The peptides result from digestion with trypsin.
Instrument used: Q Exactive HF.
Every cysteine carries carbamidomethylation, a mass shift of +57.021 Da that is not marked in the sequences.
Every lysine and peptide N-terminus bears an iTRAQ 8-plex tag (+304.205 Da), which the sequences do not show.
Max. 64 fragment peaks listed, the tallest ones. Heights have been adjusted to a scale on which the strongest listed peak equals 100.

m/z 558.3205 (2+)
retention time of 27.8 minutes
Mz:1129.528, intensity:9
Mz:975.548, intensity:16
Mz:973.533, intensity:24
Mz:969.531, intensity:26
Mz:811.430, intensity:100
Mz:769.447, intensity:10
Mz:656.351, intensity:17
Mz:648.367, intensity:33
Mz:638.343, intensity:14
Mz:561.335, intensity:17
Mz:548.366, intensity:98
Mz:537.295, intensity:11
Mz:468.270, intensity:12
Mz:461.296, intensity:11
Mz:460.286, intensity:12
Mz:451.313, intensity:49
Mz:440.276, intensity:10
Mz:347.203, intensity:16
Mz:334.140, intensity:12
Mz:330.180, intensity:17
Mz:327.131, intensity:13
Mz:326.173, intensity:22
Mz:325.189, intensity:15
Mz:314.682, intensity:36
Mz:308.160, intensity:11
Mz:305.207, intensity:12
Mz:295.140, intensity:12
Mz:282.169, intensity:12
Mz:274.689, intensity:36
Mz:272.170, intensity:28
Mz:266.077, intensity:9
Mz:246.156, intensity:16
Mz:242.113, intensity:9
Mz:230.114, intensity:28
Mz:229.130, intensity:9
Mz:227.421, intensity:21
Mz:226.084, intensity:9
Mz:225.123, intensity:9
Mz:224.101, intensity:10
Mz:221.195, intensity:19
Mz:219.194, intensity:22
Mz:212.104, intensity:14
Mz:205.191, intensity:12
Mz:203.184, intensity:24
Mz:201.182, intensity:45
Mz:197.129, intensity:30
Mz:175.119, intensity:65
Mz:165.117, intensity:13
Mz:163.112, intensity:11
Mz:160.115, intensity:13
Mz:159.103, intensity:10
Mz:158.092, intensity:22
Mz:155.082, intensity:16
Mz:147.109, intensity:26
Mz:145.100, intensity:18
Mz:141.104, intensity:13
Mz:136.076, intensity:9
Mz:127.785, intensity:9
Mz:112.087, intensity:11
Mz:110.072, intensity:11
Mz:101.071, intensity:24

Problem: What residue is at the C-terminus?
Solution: Arginine, written R.

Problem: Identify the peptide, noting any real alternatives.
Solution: YSTLTAR - secure, 99%

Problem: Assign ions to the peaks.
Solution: 112.087 -> imm. R-17 | 136.076 -> imm. Y | 158.092 -> y1-17 | 175.119 -> y1 | 229.130 -> y2-17 | 246.156 -> y2 | 272.170 -> y5-18^2+ | 330.180 -> y3-17 | 347.203 -> y3 | 440.276 -> a1 | 460.286 -> y4 | 468.270 -> b1 | 537.295 -> b2-18 | 561.335 -> y5 | 638.343 -> b3-18 | 648.367 -> y6 | 656.351 -> b3 | 769.447 -> b4

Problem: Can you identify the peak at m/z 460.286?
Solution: m/z 460.286 represents y4, namely the last 4 residues (LTAR), charge 1+.